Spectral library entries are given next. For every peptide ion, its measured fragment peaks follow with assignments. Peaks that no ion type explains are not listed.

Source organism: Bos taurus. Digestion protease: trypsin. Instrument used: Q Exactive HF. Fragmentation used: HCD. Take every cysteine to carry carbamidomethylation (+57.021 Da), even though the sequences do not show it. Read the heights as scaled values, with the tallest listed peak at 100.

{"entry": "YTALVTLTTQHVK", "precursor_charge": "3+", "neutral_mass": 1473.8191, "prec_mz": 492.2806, "x": [110.07,129.10,130.08,136.08,147.11,237.12,247.11,265.12,318.14,383.24,595.31,612.34,713.39,826.48,927.52,1026.58], "h": [40,22,11,100,23,43,15,13,15,18,13,32,52,23,46,13], "ion": ["imm. H","y1-H2O","y1-NH3","imm. Y","y1","a2","b2-H2O","b2","b3-H2O","y3","y5-NH3","y5","y6","y7","y8","y9"]}
Est. probability: 99%